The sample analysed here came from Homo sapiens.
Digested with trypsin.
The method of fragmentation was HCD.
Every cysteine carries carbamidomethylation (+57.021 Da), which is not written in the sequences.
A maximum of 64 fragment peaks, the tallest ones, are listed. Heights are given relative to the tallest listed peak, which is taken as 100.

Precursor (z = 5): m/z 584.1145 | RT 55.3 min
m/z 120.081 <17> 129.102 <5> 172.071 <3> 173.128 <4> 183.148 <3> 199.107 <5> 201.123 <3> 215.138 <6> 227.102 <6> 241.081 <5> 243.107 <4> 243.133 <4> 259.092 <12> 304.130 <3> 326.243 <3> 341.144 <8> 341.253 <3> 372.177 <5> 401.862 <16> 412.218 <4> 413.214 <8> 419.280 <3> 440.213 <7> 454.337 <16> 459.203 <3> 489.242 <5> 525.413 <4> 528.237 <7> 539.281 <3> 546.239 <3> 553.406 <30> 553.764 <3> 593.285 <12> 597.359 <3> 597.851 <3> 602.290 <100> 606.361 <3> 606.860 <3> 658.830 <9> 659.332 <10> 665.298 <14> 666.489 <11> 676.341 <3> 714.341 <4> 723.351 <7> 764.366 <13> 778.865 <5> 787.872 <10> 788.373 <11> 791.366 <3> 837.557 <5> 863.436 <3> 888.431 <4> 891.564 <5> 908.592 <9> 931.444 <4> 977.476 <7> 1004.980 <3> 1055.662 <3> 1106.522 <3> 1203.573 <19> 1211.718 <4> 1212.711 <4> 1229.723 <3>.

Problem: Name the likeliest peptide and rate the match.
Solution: KVLIVLNGAFSSIEEIPENVVHDHEK
Certainty: confident

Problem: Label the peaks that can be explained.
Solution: 602.290 y(10)^2, 553.406 b(5), 1203.573 y(10), 120.081 immonium F, 454.337 b(4), 401.862 y(10)^3, 665.298 y(5), 764.366 y(6), 593.285 y(10)-18^2, 259.092 int EE, 666.489 b(6), 788.373 y(13)^2 13C, 787.872 y(13)^2, 659.332 y(11)^2 13C, 658.830 y(11)^2, 908.592 b(9), 341.144 int PEN, 413.214 y(3), 528.237 y(4), 440.213 int PENV, 977.476 y(8), 723.351 y(12)^2, 227.102 int PE, 215.138 int IE-28, 778.865 y(13)-18^2, 129.102 y(1)-18, 837.557 b(8), 241.081 int EE-18, 891.564 b(9)-17, 489.242 y(8)^2, 372.177 int IEE, 199.107 int PE-28, 1212.711 b(12)-18 13C, 243.133 int IE, 1211.718 b(12)-18, 525.413 a(5), 173.128 int SI-28, 243.107 int NGA, 931.444 y(16)^2, 714.341 y(12)-18^2, 863.436 y(7), 1106.522 y(9), 606.860 b(12)-18^2 13C, 1004.980 y(17)^2, 341.253 b(3), 1055.662 b(10), 1229.723 b(12), 676.341 int PENVVH, 201.123 int SI, 553.764 y(9)^2, 172.071 int NG, 419.280 b(8)^2, 326.243 int VLI, 539.281 int PENVV, 606.361 b(12)-18^2

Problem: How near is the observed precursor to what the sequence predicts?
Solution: Taking 584.1151 as the calculated m/z, the error equals -1.1 ppm.

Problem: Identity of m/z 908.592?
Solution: Assignment for m/z 908.592: b(9), i.e. the first 9 residues (KVLIVLNGA), charge 1+.